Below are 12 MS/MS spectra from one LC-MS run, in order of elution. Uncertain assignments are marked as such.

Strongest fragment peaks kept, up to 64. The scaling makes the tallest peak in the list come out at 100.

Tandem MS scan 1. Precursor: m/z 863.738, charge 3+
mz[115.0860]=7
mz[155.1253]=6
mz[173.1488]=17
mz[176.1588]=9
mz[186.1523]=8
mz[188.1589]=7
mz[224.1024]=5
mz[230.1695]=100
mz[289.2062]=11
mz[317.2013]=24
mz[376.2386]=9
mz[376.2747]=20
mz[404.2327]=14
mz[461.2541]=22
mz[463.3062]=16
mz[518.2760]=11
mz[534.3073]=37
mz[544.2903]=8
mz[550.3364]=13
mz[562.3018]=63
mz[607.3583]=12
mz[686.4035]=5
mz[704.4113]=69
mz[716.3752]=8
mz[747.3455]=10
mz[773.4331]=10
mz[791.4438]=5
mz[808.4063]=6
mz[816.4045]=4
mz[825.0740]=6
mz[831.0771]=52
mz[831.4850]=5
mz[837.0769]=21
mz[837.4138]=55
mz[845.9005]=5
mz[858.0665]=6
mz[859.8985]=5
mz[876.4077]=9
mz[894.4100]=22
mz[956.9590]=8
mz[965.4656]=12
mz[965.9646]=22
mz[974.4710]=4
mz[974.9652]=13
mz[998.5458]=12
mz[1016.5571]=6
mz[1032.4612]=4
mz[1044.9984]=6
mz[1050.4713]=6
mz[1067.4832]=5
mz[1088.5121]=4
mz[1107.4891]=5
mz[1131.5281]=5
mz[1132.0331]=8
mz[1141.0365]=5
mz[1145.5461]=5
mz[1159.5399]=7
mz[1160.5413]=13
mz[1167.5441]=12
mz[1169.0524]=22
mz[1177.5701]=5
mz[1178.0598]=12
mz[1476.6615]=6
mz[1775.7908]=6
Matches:
1. (+229.16)-SSGTPGC(+57.02)SSGTERPQS(+79.97)PGSSK(+229.16), probability 98%
Organism: Homo sapiens
Identified fragments: intact tag = 230.1695 | y5 = 704.4113 | b4 = 562.3018 | precursor-98^3 = 831.0771 | a4 = 534.3073 | b1 = 317.2013 | b3 = 461.2541 | b16-98^2 = 894.4100 | y17-98^2 iso1 = 965.9646 | y1 = 376.2747 | y2 = 463.3062 | b2 = 404.2327 | y3 = 550.3364 | y4 = 607.3583 | y8-98 = 998.5458 | y17-98^2 = 965.4656 | a1 = 289.2062 | y6-98 = 773.4331 | b13^2 = 747.3455 | a2 = 376.2386 | b7 = 876.4077 | b4-18 = 544.2903 | b6 = 716.3752 | b13-17 = 1476.6615 | y14-98^2 = 808.4063 | b9 = 1050.4713 | precursor-17^3 = 858.0665 | b10 = 1107.4891 | b15^2 = 859.8985 | y5-18 = 686.4035 | b9-18 = 1032.4612

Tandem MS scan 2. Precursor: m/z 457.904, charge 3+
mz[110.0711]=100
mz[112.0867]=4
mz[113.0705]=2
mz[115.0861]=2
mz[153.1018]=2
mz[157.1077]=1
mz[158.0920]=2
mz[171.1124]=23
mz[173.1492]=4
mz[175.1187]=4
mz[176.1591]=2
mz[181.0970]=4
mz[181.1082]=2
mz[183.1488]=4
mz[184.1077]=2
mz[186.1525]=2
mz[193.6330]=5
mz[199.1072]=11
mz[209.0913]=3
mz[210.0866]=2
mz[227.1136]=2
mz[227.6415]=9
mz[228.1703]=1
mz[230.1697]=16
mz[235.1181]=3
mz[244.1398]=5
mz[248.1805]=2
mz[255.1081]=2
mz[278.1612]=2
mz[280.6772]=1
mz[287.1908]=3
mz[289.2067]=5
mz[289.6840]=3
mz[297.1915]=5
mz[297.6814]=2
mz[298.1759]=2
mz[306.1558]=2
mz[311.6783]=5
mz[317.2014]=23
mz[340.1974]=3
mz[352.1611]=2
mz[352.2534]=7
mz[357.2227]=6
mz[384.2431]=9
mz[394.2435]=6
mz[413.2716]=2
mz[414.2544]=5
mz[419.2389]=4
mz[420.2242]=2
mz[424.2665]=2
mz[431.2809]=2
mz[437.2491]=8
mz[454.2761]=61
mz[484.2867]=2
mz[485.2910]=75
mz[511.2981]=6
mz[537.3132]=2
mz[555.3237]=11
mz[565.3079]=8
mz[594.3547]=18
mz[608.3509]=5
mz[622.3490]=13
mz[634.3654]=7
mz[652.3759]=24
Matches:
1. (+229.16)-SPAHPTPLS(+79.97)R, probability 98%
Organism: Homo sapiens
Identified fragments: imm. H = 110.0711 | b3 = 485.2910 | y4-98 = 454.2761 | y6-98 = 652.3759 | internal PT-28 = 171.1124 | b1 = 317.2014 | a4 = 594.3547 | intact tag = 230.1697 | b4 = 622.3490 | y5-98 = 555.3237 | internal PT = 199.1072 | y4-98^2 = 227.6415 | y3-98 = 357.2227 | b2 = 414.2544 | y2-98 = 244.1398 | b4^2 = 311.6783 | a1 = 289.2067 | internal PT-18 = 181.0970 | imm. R-17 = 112.0867 | y1 = 175.1187 | internal HP = 235.1181 | y1-17 = 158.0920 | internal PAH = 306.1558 | y1-18 = 157.1077

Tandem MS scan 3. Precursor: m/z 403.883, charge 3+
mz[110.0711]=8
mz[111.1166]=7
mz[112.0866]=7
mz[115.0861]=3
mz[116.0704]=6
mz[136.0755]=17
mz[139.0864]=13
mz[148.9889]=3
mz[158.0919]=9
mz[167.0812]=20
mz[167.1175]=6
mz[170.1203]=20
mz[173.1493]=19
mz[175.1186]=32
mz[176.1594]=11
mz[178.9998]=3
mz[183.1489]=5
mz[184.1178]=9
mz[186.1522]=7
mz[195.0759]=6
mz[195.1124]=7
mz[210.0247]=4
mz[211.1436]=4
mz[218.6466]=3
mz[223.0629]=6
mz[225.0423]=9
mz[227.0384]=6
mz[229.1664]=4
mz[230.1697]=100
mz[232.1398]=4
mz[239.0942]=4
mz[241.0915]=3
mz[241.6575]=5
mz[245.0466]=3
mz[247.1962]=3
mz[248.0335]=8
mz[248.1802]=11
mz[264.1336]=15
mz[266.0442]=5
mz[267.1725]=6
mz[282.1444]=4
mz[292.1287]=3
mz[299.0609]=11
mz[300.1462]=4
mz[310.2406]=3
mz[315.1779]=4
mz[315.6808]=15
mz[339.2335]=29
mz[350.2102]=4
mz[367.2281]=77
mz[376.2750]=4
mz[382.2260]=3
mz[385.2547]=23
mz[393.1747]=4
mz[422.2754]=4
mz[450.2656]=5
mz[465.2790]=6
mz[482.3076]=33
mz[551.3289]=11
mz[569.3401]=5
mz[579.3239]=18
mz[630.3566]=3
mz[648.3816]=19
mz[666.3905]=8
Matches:
1. (+229.16)-HPPS(+79.97)PPLR, probability 99%
Organism: Homo sapiens
Identified fragments: intact tag = 230.1697 | b1 = 367.2281 | y4 = 482.3076 | y1 = 175.1186 | a1 = 339.2335 | y3 = 385.2547 | y6-98 = 648.3816 | b4-98^2 = 315.6808 | y5-98 = 551.3289 | b1^2 = 184.1178 | y1-17 = 158.0919 | imm. H = 110.0711 | imm. R-17 = 112.0866 | y4-17 = 465.2790 | y4^2 = 241.6575 | b4-98 = 630.3566

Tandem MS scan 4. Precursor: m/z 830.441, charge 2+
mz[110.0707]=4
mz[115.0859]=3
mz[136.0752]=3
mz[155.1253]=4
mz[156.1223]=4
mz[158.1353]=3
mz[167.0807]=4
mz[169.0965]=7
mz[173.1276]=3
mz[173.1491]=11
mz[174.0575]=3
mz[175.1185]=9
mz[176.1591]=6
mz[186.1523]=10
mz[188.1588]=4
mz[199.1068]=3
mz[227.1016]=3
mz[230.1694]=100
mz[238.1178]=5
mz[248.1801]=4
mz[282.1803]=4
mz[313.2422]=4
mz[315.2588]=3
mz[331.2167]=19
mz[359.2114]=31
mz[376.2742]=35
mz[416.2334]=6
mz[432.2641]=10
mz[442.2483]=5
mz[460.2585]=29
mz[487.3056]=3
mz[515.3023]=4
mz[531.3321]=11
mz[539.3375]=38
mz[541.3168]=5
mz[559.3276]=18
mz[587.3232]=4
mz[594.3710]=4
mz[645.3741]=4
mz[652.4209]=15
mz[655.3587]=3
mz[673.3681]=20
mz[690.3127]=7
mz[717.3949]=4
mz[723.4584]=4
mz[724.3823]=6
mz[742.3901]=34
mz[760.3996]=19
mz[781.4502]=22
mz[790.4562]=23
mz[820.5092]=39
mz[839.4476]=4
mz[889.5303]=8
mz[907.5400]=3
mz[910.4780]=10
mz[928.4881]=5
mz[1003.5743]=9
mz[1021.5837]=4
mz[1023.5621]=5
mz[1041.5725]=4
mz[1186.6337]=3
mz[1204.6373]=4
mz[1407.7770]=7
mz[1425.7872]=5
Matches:
1. (+229.16)-ETVNS(+79.97)PAIYK(+229.16), probability 99%
Organism: Homo sapiens
Identified fragments: intact tag = 230.1694 | y5 = 820.5092 | y2 = 539.3375 | y1 = 376.2742 | b5-98 = 742.3901 | b1 = 359.2114 | b2 = 460.2585 | precursor-98^2 = 781.4502 | b4 = 673.3681 | a1 = 331.2167 | b3 = 559.3276 | y3 = 652.4209 | a3 = 531.3321 | a2 = 432.2641 | b7-98 = 910.4780 | y7-98 = 1003.5743 | y6-98 = 889.5303 | internal PA = 169.0965 | b8-98 = 1023.5621 | b2-18 = 442.2483 | b3-18 = 541.3168 | y4 = 723.4584 | internal PAI = 282.1803 | b6-98 = 839.4476 | a4 = 645.3741 | imm. Y = 136.0752 | b4-18 = 655.3587 | b9-98 = 1186.6337

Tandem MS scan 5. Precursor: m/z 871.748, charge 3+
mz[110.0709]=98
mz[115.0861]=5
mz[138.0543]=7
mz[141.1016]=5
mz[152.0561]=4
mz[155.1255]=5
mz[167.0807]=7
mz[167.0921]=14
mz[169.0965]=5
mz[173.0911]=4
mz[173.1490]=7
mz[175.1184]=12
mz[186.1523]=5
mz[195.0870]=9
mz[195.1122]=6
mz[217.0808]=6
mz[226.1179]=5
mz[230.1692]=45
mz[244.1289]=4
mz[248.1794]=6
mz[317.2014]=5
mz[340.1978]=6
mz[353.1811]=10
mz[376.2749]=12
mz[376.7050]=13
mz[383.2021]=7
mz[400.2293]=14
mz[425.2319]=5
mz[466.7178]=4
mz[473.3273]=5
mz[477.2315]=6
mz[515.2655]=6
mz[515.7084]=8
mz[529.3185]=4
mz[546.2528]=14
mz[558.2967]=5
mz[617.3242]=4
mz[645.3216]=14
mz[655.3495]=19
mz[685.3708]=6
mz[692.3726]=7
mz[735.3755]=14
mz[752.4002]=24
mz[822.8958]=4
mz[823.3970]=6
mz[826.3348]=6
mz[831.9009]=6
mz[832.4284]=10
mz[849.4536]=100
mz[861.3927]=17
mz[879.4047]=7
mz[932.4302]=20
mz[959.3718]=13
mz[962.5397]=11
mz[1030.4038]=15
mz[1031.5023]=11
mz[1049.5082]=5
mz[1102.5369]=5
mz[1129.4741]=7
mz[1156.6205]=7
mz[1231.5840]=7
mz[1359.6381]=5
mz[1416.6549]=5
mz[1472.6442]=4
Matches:
1. (+229.16)-SC(+57.02)S(+79.97)VTDAVAEQGHLPPPSAPAGR, probability 98%
Organism: Homo sapiens
Identified fragments: y9 = 849.4536 | imm. H = 110.0709 | intact tag = 230.1692 | y8 = 752.4002 | b7-98 = 932.4302 | y7 = 655.3495 | b6-98 = 861.3927 | b7 = 1030.4038 | y4 = 400.2293 | b3-98 = 546.2528 | internal GH-28 = 167.0921 | y8-17 = 735.3755 | b4-98 = 645.3216 | b6 = 959.3718 | y8^2 = 376.7050 | y1 = 175.1184 | y10 = 962.5397 | b8-98 = 1031.5023 | internal PPSA = 353.1811 | y9-17 = 832.4284 | internal GH = 195.0870 | b8 = 1129.4741 | b10-98 = 1231.5840 | y4-17 = 383.2021 | y12 = 1156.6205 | internal PP = 195.1122 | b2 = 477.2315 | b5-18 = 826.3348 | internal TD = 217.0808 | y6 = 558.2967 | b9-98 = 1102.5369 | b1 = 317.2014 | y9^2 = 425.2319 | internal PAG = 226.1179 | b11-98 = 1359.6381 | b12-98 = 1416.6549 | internal AP = 169.0965 | internal AP-28 = 141.1016

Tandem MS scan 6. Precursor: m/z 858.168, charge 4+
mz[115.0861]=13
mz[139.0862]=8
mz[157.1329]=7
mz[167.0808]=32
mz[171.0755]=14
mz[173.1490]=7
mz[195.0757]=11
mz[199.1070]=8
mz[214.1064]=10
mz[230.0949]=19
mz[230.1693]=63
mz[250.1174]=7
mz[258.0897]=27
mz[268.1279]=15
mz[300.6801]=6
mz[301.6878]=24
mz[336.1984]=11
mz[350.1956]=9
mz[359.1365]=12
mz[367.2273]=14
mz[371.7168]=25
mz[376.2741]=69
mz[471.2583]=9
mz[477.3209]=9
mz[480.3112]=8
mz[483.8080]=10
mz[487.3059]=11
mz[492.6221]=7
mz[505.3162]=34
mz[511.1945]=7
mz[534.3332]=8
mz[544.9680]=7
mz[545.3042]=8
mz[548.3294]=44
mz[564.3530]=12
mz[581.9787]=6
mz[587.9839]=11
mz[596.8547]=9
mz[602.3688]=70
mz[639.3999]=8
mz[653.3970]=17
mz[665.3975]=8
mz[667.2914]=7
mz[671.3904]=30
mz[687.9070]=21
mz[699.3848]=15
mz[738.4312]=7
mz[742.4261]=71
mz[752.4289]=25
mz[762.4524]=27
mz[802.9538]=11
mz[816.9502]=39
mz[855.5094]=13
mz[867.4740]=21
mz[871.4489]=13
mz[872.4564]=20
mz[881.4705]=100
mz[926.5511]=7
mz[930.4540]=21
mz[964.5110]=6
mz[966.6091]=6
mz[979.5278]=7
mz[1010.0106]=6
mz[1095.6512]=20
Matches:
1. (+229.16)-HIK(+229.16)EEPLS(+79.97)EEEPC(+57.02)TSTAIAS(+79.97)PEK(+229.16), probability 99%
Organism: Homo sapiens
Identified fragments: b11-98^2 = 881.4705 | y5-98 = 742.4261 | y3 = 602.3688 | y1 = 376.2741 | intact tag = 230.1693 | b5^2 = 548.3294 | b10-98^2 = 816.9502 | y2 = 505.3162 | y4-98 = 671.3904 | internal PC(+57.02) = 258.0897 | y5-98^2 = 371.7168 | b9-98^2 = 752.4289 | y3^2 = 301.6878 | b11^2 = 930.4540 | b8-98^2 = 687.9070 | b5 = 1095.6512 | internal PC(+57.02)-28 = 230.0949 | b7^2 = 653.3970 | b1 = 367.2273 | y6-98 = 855.5094 | internal PC(+57.02)T = 359.1365 | y4-98^2 = 336.1984 | y2-18 = 487.3059 | b4^2 = 483.8080 | b6^2 = 596.8547 | b2 = 480.3112 | y7-98 = 926.5511 | b4 = 966.6091 | b13-98^2 = 1010.0106

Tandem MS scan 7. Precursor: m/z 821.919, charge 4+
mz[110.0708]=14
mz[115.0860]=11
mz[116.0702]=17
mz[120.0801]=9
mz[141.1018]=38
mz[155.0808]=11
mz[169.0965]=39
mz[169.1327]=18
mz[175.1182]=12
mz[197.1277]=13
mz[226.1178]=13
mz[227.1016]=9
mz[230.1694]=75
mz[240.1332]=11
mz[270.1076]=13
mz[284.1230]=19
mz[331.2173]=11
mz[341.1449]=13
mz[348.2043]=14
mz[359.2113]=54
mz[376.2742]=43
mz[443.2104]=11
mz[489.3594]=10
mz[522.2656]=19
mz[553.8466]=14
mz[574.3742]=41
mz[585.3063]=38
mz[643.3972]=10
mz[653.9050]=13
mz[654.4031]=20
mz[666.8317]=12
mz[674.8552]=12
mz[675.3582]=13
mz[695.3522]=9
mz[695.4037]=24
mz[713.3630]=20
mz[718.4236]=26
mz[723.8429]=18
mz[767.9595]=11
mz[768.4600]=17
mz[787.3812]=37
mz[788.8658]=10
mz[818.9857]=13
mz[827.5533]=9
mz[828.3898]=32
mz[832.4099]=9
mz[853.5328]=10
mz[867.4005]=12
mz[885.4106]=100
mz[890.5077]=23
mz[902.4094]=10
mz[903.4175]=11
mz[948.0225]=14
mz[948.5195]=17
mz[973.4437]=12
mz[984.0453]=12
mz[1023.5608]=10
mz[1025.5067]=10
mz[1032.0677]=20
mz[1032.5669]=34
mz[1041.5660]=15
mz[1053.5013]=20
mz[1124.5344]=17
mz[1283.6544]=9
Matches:
1. (+229.16)-EPEQDGPAAPADGSTVESLPRPLS(+79.97)PTK(+229.16), probability 99%
Organism: Homo sapiens
Identified fragments: b6 = 885.4106 | intact tag = 230.1694 | b1 = 359.2113 | y1 = 376.2742 | y3 = 574.3742 | internal PA = 169.0965 | internal PA-28 = 141.1018 | b3 = 585.3063 | y18-98^2 iso1 = 1032.5669 | b5 = 828.3898 | y11-98^2 = 718.4236 | y15-98^2 = 890.5077 | b8 = 1053.5013 | b4 = 713.3630 | y18-98^2 = 1032.0677 | internal PAD = 284.1230 | y16-98^2 iso1 = 948.5195 | b9 = 1124.5344 | y12-98^2 iso1 = 768.4600 | y8-98^2 = 553.8466 | y16-98^2 = 948.0225 | internal DGP = 270.1076 | internal GPA = 226.1178 | internal DGPA = 341.1449 | y10-98^2 = 653.9050 | b6-18 = 867.4005 | internal GP = 155.0808 | internal PAA = 240.1332 | a1 = 331.2173 | y12-98^2 = 767.9595 | y4-98 = 643.3972 | a8 = 1025.5067 | y6-98 = 853.5328 | b4-18 = 695.3522 | internal PE = 227.1016

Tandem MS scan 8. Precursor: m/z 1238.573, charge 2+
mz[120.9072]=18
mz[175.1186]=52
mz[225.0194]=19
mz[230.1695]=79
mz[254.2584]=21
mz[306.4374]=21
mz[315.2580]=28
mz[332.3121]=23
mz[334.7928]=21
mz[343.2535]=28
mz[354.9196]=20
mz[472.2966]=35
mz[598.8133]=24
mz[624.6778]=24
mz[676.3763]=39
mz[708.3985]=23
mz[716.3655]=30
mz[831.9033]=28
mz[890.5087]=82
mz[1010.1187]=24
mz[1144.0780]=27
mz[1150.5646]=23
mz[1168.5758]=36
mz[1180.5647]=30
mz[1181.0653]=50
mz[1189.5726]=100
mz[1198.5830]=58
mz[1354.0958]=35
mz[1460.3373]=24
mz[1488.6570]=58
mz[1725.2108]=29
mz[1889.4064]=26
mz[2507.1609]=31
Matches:
1. (+229.16)-IEEDRC(+57.02)SNS(+79.97)ADITGPSFIR, probability 45%
2. (+229.16)-IEEDRC(+57.02)S(+79.97)NSADITGPSFIR, probability 45%
Organism: Homo sapiens
Identified fragments (first sequence): precursor-98^2 = 1189.5726 | y8 = 890.5087 | intact tag = 230.1695 | b11-98 = 1488.6570 | y1 = 175.1186 | y6 = 676.3763 | b2 = 472.2966 | b4 = 716.3655 | b1 = 343.2535 | a1 = 315.2580 | y15-98^2 = 831.9033

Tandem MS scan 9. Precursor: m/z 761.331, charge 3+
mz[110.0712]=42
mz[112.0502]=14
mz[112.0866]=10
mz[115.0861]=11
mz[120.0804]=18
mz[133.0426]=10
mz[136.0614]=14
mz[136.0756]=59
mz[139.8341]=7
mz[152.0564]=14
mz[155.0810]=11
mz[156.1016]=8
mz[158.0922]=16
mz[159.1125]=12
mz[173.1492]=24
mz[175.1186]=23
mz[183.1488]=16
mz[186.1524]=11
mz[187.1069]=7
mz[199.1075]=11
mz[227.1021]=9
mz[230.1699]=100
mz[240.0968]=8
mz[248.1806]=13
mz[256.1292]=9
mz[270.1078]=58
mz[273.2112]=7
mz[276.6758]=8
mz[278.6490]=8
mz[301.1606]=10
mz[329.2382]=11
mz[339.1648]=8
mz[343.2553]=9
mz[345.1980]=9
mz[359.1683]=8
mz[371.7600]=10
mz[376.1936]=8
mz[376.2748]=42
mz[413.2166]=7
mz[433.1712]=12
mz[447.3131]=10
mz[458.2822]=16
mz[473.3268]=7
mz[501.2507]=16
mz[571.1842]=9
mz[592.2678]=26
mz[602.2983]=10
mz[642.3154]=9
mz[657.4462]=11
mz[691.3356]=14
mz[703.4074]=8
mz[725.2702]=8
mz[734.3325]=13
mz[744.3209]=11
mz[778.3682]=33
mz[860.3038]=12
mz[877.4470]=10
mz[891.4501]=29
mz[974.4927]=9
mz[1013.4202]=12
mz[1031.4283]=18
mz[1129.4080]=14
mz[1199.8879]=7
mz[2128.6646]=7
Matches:
1. (+229.16)-DSS(+79.97)TC(+57.02)PGDYVLSVSENSR, probability 45%
2. (+229.16)-DS(+79.97)STC(+57.02)PGDYVLSVSENSR, probability 30%
3. (+229.16)-DSST(+79.97)C(+57.02)PGDYVLSVSENSR, probability 20%
Organism: Homo sapiens
Identified fragments (first sequence): intact tag = 230.1699 | imm. Y = 136.0756 | internal PGD = 270.1078 | y7 = 778.3682 | y8 = 891.4501 | y5 = 592.2678 | y1 = 175.1186 | b8-98 = 1031.4283 | y1-17 = 158.0922 | b3-98 = 501.2507 | b8 = 1129.4080 | y6 = 691.3356 | internal PGDY = 433.1712 | b5 = 860.3038 | b4-98 = 602.2983 | imm. R-17 = 112.0866 | imm. C(cam) = 133.0426 | b1 = 345.1980 | y3 = 376.1936 | y3-17 = 359.1683

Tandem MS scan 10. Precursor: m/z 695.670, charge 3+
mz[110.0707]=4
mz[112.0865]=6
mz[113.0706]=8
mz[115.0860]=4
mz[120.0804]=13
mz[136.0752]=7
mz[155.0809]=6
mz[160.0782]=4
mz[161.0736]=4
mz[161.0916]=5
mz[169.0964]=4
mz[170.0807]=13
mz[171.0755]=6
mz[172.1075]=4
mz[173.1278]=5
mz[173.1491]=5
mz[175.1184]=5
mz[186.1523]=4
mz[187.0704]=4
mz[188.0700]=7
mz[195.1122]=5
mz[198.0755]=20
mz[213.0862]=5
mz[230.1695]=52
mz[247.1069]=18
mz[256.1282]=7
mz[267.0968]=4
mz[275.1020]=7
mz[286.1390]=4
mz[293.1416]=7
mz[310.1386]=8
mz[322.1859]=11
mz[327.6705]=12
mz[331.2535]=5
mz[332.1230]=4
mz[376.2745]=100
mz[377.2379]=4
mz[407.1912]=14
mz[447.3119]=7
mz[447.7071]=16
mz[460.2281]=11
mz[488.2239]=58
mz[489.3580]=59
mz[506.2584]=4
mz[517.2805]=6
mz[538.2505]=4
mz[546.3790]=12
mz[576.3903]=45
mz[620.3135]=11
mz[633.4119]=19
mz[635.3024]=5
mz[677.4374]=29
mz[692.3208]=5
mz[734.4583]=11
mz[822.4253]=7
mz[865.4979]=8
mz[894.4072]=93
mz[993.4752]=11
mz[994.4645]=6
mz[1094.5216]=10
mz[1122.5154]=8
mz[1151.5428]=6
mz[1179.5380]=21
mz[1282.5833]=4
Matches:
1. (+42.01)-S(+79.97)YGRPPPDVEGMTSLK(+229.16), probability 99%
Organism: Homo sapiens
Identified fragments: y1 = 376.2745 | b8-98 = 894.4072 | y2 = 489.3580 | b4-98 = 488.2239 | intact tag = 230.1695 | y3 = 576.3903 | y4 = 677.4374 | b11-98 = 1179.5380 | b8-98^2 = 447.7071 | internal PPPD = 407.1912 | b9-98 = 993.4752 | y6 = 865.4979 | internal PPD = 310.1386 | b10-98 = 1122.5154 | b5-98^2 = 293.1416 | b2-98 = 275.1020 | imm. Y = 136.0752 | imm. R-17 = 112.0865 | internal PPPDVE = 635.3024 | internal PD = 213.0862 | internal PP = 195.1122 | b3-98 = 332.1230 | internal PPDVE = 538.2505 | internal EG = 187.0704 | internal PPPDV = 506.2584 | internal VEG = 286.1390

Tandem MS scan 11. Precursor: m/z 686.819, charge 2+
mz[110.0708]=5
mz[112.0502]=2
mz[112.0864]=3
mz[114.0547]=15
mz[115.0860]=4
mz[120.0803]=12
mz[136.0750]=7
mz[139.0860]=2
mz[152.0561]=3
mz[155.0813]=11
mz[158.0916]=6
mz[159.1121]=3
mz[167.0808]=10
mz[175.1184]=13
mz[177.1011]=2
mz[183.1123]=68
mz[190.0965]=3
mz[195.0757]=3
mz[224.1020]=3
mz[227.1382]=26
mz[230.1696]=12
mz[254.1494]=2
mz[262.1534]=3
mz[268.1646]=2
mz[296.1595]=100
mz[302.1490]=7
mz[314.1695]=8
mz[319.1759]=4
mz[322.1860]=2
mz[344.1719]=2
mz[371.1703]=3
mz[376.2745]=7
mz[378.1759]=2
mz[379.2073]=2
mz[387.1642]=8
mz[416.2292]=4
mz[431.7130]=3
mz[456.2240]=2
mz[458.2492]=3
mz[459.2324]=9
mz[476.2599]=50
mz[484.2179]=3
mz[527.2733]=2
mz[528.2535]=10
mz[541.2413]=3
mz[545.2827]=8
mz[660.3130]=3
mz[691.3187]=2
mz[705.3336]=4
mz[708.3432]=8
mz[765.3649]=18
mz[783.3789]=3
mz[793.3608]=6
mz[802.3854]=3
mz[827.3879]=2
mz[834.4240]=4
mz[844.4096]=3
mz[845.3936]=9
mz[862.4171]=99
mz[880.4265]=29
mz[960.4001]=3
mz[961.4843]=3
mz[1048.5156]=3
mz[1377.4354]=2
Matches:
1. (+42.01)-ALSVPGYS(+79.97)PGFR, probability 99%
Organism: Homo sapiens
Identified fragments: b3-18 = 296.1595 | y8-98 = 862.4171 | y4 = 476.2599 | b2 = 227.1382 | y7-98 = 765.3649 | b1 = 114.0547 | y1 = 175.1184 | imm. F = 120.0803 | internal PG = 155.0813 | y4-17 = 459.2324 | b3 = 314.1695 | y5-98 = 545.2827 | y6-98 = 708.3432 | internal PGF = 302.1490 | imm. Y = 136.0750 | y1-17 = 158.0916 | imm. R-17 = 112.0864 | y8-98^2 = 431.7130 | y4-18 = 458.2492 | y10-98 = 1048.5156 | y9-98 = 961.4843 | y8 = 960.4001 | internal VPG = 254.1494 | y3 = 379.2073 | y2 = 322.1860

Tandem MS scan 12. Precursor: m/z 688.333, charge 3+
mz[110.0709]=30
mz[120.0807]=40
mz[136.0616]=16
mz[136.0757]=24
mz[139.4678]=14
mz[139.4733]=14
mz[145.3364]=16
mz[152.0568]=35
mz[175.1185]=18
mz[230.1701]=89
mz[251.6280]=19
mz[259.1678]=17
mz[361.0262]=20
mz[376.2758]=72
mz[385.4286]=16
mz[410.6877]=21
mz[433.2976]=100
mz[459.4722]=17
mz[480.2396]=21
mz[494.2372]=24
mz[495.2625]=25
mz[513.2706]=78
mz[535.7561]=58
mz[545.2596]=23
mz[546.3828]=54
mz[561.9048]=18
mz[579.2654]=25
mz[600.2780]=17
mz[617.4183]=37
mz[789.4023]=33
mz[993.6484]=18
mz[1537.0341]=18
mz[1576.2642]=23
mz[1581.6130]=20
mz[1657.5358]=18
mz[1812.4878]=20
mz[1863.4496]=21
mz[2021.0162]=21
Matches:
1. (+229.16)-DM(+15.99)SPLS(+79.97)ETEMALGK(+229.16), probability 80%
2. (+229.16)-DM(+15.99)SPLSET(+79.97)EMALGK(+229.16), probability 10%
Organism: Homo sapiens
Identified fragments (first sequence): y2 = 433.2976 | intact tag = 230.1701 | y1 = 376.2758 | y3 = 546.3828 | y4 = 617.4183 | b5 = 789.4023 | b3 = 579.2654

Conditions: Organism of origin: Homo sapiens. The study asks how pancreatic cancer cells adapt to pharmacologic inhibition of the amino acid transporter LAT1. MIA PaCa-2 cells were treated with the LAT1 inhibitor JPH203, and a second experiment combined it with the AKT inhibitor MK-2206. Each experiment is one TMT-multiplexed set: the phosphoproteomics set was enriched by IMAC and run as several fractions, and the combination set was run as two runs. The sample was digested using trypsin. These spectra were measured on Q Exactive.